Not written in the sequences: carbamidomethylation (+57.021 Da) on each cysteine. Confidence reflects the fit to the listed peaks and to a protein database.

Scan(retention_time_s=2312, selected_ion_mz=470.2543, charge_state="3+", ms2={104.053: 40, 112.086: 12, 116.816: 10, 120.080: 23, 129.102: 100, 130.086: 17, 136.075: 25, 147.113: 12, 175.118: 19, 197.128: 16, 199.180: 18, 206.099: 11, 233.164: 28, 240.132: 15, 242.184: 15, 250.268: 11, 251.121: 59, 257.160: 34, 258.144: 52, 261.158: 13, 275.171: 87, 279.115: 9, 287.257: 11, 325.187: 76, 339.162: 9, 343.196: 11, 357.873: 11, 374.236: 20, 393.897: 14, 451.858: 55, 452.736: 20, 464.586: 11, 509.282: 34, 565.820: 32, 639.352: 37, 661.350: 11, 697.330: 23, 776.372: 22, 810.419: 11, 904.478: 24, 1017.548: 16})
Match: MFILKDEKEQK (confident, 99%)
Modifications: none; Chemical formula: C63H105N15O19S; Calculated monoisotopic mass: 1407.7432 Da; Precursor mass error: -1.5 ppm; Cleavages seen: 8 of 10; Protein match: Transcriptional antiterminator (BglG family) protein (BATR1942_04705, A0ABN3Z7U0); Organism: Bacillus atrophaeus; Precursor neutral mass: 1407.741 Da
Fragment assignments:
* 104.05 = imm(M)
* 120.08 = imm(F)
* 129.10 = y1-H2O
* 130.09 = y1-NH3
* 147.11 = y1
* 233.16 = internal-FI-CO
* 242.18 = internal-LK
* 251.12 = a2
* 257.16 = y2-H2O
* 258.14 = y2-NH3
* 261.16 = internal-FI
* 275.17 = y2
* 279.12 = b2
* 452.74 = y7^2
* 464.59 = parent-NH3^3
* 509.28 = y8^2
* 565.82 = y9^2
* 639.35 = y10^2
* 661.35 = y5
* 776.37 = y6
* 904.48 = y7
* 1017.55 = y8

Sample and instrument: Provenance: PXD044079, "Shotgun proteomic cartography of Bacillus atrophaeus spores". Species sampled: Bacillus atrophaeus ATCC 9372. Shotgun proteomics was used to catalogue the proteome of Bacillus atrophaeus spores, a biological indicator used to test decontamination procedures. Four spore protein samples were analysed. The sample: strain: ATCC 9372; material: spores; extract: SDS-PAGE single band, trypsin digest. The proteins underwent trypsin digestion. Instrument: Q Exactive HF.